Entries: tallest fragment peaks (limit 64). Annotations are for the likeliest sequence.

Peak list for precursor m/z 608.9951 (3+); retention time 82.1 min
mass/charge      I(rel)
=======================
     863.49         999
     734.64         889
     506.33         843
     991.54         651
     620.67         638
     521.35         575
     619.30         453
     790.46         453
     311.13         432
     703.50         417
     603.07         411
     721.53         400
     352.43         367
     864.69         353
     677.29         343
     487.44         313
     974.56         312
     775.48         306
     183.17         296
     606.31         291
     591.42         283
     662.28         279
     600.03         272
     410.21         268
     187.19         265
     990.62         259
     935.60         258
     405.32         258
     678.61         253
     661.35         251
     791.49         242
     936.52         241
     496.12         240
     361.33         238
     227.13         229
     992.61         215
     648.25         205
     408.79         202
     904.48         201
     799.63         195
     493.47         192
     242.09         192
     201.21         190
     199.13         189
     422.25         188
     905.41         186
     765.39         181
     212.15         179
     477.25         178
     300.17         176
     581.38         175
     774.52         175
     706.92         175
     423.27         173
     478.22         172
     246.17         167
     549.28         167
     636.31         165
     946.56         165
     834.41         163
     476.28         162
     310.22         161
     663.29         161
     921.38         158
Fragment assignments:
mz,ion
405.32,y3 +TER
506.33,y4 +T
619.30,y5 +I
310.22,y5++
734.64,y6 +D
863.49,y7 +E
991.54,y8 +Q
422.25,b4
521.35,b5 +V
721.53,b7 +VT
703.50,b7-H2O
408.79,b8-H2O++
183.17,a2
603.07,prec-H2O+++
992.61,y8 isotope
Proposed peptides:
* PLPNVVTLQEDITTER, probability 99%
Chemical formula: C79H133N21O28
Theoretical neutral mass: 1823.9629 Da
Precursor mass error: +0.3 ppm
Share of listed intensity explained: 37%
Bonds covered: 9 of 15
Neutral mass: 1823.963 Da
Order not fixed by the main ion series: P1-N4, V6-T7, T14-R16

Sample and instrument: Sample: Mus musculus. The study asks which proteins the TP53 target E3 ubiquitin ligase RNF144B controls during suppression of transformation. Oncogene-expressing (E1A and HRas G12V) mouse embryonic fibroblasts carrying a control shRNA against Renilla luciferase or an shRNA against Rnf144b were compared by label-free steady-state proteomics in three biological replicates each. Conditions of this sample: material: oncogene-expressing (E1A, HRas G12V) mouse embryonic fibroblasts; genotype: Rnf144b knockdown (shRNA); medium: DMEM with 10% FBS. Proteins were proteolysed with trypsin. Acquisition details: instrument Orbitrap Eclipse, fragmentation HCD. Fragment masses are of low resolution, good to about 0.5 m/z.